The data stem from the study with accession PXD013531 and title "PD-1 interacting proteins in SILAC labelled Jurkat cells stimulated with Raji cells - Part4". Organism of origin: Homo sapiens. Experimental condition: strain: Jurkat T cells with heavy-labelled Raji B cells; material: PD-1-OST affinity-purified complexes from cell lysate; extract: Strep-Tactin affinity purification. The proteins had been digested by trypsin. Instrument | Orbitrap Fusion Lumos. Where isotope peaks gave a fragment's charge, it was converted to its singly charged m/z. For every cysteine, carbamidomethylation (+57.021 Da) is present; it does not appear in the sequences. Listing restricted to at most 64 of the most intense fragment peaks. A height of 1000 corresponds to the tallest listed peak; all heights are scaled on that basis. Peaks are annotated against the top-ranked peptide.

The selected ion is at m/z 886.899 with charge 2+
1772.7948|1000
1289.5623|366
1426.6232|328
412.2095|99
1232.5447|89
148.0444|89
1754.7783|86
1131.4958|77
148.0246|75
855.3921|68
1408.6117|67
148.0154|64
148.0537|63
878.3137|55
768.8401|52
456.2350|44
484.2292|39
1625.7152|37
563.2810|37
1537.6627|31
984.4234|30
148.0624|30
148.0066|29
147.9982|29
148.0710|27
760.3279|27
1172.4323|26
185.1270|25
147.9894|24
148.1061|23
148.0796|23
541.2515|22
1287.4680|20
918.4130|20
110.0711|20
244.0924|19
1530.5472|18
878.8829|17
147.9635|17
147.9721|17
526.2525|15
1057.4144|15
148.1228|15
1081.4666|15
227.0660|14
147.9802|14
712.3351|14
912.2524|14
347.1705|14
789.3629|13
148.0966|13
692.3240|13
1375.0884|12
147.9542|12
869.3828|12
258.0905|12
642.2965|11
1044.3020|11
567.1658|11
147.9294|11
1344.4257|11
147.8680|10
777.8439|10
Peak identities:
ion	m/z
imm. H	110.07
y1	185.13
b3	347.17
a4	456.24
b4	484.23
b5	541.25
y4	563.28
b6	642.30
y5	692.32
y12-H2O(2+)	768.84
y12(2+)	777.84
b7	789.36
y6	855.39
b8	918.41
y7	984.42
b9	1081.47
y8	1131.50
y9	1232.54
y10	1289.56
y11-H2O	1408.61
y11	1426.62
y12-NH3	1537.66
y13	1625.72
precursor	1772.79
Best hit: FAQHGTFEYEYSQR[+10.0083] (secure, 99%)
Chemical formula: C74[13C]6H107N17[15N]4O25
Monoisotopic mass: 1771.7830 Da
Source protein: Splicing factor, proline- and glutamine-rich (SFPQ, P23246)
Protein positions: 480-493